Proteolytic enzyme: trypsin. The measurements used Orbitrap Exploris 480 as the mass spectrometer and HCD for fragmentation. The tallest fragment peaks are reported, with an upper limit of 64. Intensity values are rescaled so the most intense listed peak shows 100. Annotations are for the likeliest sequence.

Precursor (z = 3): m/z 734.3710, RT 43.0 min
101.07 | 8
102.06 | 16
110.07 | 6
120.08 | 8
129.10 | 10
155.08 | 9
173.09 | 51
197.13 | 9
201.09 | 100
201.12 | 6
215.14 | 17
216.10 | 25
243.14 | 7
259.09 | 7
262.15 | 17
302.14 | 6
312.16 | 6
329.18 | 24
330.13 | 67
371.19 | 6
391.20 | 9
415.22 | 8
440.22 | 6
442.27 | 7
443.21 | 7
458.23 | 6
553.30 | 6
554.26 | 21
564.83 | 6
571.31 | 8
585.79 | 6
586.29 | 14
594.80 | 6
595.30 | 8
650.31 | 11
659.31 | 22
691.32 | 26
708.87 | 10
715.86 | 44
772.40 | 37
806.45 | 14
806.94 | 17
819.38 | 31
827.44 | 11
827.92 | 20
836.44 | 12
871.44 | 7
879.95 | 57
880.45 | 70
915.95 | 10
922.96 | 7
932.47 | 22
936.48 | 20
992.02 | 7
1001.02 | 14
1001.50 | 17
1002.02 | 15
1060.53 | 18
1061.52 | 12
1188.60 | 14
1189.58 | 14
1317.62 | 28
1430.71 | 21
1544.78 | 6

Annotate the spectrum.
262.15 (y2 +SR); 391.20 (y3 +E); 554.26 (y4 +Y); 691.32 (y5 +H); 819.38 (y6 +Q); 932.47 (y7 +I); 1060.53 (y8 +Q); 1188.60 (y9 +Q); 594.80 (y9++); 1317.62 (y10 +E); 659.31 (y10++); 1430.71 (y11 +I); 715.86 (y11++); 772.40 (y12++ +I); 836.44 (y13++ +Q); 879.95 (y14++ +S); 936.48 (y15++ +I); 1001.02 (y16++ +E); 201.09 (b2 +AE); 330.13 (b3 +E); 443.21 (b4 +I); 458.23 (y7-NH3++); 585.79 (y9-H2O++); 586.29 (y9-NH3++); 650.31 (y10-H2O++); 827.44 (y13-H2O++); 827.92 (y13-NH3++); 871.44 (y14-NH3++); 173.09 (a2); 302.14 (a3); 415.22 (a4); 201.12 (internal IS); 215.14 (internal EI-CO); 216.10 (internal SQ); 243.14 (internal EI); 259.09 (internal EE); 329.18 (internal ISQ); 442.27 (internal ISQI); 101.07 (imm(Q)); 102.06 (imm(E)); 110.07 (imm(H)); 595.30 (y9++ iso1); 880.45 (y14++ iso1)

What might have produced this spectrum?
{"AEEISQIIEQQIQHYESR": "99%"}